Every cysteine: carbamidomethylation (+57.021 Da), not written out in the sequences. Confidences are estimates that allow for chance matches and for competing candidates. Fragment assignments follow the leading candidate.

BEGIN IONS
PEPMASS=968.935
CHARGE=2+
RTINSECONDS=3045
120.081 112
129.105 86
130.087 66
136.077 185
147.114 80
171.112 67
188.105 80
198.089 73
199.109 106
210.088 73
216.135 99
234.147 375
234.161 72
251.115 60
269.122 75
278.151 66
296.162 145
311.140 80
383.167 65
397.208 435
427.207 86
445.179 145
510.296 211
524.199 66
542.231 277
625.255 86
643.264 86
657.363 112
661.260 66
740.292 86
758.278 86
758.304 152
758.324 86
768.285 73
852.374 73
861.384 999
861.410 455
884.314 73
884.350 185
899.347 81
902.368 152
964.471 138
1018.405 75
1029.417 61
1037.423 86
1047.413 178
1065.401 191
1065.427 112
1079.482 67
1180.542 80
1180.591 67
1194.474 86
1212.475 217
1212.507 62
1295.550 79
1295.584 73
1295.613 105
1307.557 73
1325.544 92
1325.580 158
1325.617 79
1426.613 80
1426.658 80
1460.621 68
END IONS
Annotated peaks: y15^2+ at 861.38; y3 at 397.21; y2 at 234.15; PPTMD internal at 542.23; y4 at 510.30; imm. Y at 136.08; TPP internal at 296.16; PTMD internal at 445.18; y8 at 964.47; imm. F at 120.08; y5 at 657.36; TP internal at 199.11; y2-H2O at 216.14; b7-NH3 at 740.29; b6-NH3 at 625.26; y1 at 147.11; a2 at 188.11; YF internal at 311.14; y10 at 1180.54; y12 at 1426.61; b2-H2O at 198.09; y15-H2O^2+ at 852.37; y11 at 1295.58; TP-CO internal at 171.11; TPP-H2O internal at 278.15; y1-NH3 at 130.09
Call: NTPPTMDTDGSYFLYSK
Estimated confidence: 0.99
Not ruled out: none found
Modified residues: none; Formula: C86H125N19O30S; Calculated monoisotopic mass: 1935.8560 Da; Share of listed intensity explained: 52%; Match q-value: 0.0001; Observed mass: 1935.855 Da; Residues the ladder does not order: N1-T2, P3-T5, T8-D9, G10-Y12

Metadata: Taxon: Mus musculus. The study seeks interaction partners of the testis serine protease PRSS37. GFP immunoprecipitations from testis lysates of PRSS37-EGFP knock-in heterozygous mice (three) were compared with those from pAcr-EGFP transgenic mice (three), which served as negative controls for nonspecific binding to anti-GFP beads. Conditions of this sample: material: testis; genotype: PRSS37-EGFP knock-in heterozygous; extract: anti-GFP immunoprecipitation. Proteolysis was carried out with trypsin. Instrument for these spectra: TripleTOF 5600.